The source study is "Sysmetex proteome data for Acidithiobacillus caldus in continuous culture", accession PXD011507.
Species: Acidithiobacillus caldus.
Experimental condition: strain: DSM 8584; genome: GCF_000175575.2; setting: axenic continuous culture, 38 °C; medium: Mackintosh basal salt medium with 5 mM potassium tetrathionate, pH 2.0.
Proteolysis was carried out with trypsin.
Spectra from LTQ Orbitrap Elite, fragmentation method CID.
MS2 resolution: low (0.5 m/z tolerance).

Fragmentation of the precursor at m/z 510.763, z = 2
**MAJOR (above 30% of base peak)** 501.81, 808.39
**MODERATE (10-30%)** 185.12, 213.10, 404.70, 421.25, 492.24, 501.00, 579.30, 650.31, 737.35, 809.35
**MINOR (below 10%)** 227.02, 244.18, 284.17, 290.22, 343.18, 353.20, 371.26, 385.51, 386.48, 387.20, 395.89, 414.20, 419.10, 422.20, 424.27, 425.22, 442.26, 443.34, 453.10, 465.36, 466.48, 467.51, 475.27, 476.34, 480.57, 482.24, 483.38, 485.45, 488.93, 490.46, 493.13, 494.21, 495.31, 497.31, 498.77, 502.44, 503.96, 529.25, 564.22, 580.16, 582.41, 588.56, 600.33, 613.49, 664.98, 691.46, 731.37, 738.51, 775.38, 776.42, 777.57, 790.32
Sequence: LVASASAMDR
Confidence: secure, 99%
Modified residues: none; Molecular formula: C41H73N13O15S; Share of listed intensity explained: 73%; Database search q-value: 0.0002; Measured neutral mass: 1019.511 Da; Order not fixed by the main ion series: L1-V2, D9-R10
Peak annotations: 185.12 (a2+), 213.10 (b2+), 284.17 (b3+), 343.18 (a4+), 353.20 (b4-H2O+), 371.26 (b4+), 404.70 (y8++), 421.25 (y3+), 422.20 (y3+ 13C), 424.27 (b5-H2O+), 425.22 (b5-H2O+ 13C), 442.26 (b5+), 443.34 (b5+ 13C), 475.27 (y4-NH3+), 492.24 (y4+), 501.81 (precursor-H2O++), 529.25 (b6+), 579.30 (y5+), 580.16 (y5+ 13C), 582.41 (b7-H2O+), 600.33 (b7+), 650.31 (y6+), 731.37 (b8+), 737.35 (y7+), 738.51 (y7+ 13C), 790.32 (y8-H2O+), 808.39 (y8+), 809.35 (y8+ 13C)